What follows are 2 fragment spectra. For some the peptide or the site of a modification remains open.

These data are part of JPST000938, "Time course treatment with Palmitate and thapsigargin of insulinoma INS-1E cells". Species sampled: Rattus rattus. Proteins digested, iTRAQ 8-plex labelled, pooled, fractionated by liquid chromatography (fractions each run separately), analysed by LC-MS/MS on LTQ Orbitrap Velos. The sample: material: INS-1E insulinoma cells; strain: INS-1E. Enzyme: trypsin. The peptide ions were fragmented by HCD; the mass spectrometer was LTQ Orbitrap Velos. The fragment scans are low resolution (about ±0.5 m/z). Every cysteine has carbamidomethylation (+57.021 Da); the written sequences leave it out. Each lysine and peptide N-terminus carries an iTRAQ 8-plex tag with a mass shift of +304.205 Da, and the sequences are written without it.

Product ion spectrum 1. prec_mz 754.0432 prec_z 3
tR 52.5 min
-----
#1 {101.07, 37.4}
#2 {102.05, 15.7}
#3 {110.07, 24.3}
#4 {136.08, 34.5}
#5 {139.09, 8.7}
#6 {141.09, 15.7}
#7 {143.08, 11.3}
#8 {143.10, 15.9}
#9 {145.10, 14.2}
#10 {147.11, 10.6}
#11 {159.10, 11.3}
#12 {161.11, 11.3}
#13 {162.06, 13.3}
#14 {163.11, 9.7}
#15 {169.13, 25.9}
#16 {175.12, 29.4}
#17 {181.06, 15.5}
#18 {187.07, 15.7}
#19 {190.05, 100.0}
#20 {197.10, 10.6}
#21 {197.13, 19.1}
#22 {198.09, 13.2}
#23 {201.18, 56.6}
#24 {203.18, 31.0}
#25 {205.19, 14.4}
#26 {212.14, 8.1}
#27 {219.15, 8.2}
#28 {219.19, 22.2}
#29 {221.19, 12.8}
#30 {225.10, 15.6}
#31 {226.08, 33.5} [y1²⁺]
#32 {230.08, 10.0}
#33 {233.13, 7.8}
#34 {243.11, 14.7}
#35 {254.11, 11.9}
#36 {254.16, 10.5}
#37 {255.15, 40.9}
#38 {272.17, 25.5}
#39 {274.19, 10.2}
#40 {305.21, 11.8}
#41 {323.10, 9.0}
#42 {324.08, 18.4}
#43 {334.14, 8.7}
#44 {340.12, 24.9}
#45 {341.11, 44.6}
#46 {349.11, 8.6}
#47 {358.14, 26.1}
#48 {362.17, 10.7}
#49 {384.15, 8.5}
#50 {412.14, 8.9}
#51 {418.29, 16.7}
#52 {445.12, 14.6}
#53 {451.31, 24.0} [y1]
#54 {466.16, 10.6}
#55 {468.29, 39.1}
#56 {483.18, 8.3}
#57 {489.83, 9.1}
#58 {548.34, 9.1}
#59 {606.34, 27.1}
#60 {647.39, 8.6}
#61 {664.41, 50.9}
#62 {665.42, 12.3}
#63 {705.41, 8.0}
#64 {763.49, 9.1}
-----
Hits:
1) SFESASAFAM(+15.99)ACASAK (prob. 45%)
2) other (prob. 55%)
Measured neutral mass: 2259.108 Da

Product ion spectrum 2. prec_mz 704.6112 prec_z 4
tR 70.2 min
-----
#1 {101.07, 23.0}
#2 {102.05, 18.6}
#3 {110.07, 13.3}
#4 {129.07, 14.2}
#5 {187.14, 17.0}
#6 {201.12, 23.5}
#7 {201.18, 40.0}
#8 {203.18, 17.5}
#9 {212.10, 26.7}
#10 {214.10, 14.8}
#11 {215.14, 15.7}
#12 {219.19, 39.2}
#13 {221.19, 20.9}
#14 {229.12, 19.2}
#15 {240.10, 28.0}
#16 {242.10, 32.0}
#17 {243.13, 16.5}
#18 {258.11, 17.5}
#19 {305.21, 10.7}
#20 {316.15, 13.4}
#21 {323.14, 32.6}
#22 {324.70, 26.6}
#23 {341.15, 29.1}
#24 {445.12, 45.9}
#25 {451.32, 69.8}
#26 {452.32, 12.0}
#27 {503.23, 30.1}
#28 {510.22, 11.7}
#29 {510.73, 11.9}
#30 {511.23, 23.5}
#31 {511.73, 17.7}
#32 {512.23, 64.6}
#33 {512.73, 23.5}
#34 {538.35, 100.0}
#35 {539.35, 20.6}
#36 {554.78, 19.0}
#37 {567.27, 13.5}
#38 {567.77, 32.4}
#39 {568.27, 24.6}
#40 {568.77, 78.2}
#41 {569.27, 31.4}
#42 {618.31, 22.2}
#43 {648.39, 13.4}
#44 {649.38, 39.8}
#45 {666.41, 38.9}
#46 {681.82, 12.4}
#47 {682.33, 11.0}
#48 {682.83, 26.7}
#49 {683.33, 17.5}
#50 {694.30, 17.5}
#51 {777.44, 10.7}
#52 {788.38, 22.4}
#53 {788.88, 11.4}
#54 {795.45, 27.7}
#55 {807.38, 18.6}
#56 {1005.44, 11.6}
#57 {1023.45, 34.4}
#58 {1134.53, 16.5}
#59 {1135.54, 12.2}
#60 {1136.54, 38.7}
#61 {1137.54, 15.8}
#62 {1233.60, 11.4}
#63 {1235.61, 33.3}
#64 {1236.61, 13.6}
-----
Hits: no confident match
Measured neutral mass: 2814.416 Da